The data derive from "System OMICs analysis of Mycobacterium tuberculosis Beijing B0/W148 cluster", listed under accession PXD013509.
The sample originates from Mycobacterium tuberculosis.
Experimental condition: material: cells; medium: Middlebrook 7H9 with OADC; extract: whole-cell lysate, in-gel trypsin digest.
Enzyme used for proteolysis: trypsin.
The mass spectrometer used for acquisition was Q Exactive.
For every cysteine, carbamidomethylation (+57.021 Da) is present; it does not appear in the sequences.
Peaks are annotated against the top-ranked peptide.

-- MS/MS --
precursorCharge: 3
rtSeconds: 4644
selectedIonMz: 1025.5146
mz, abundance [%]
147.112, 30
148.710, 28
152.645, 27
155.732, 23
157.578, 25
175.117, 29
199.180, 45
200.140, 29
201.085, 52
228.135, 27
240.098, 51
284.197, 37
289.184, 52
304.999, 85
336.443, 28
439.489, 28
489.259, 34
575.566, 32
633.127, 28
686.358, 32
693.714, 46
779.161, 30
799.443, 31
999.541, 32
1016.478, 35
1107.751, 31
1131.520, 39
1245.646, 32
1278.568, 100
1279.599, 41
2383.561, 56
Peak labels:
ion	m/z
y1 +K	147.112
y3 +AA	289.184
y5 +EA	489.259
y11	1131.520
b3 +ILG	284.197
b7	686.358
b8 +L	799.443
b10 +SL	999.541
y2-H2O	200.140
a2	199.180
Possible sequences:
- ILGMGDVLSLIEQAEQVFDAQQAEEAAAK, probability 90%
Formula: C133H216N34O47S; Calculated monoisotopic mass: 3073.5278 Da; Mass error: -1.9 ppm; Explained intensity: 30%; Backbone bonds with an ion: 8 of 28; Taxon: Mycobacterium tuberculosis; Observed mass: 3073.522 Da; Residues the ladder does not order: I1-G3, M4-V7, S9-L10, I11-F18, D19-E24, E25-A26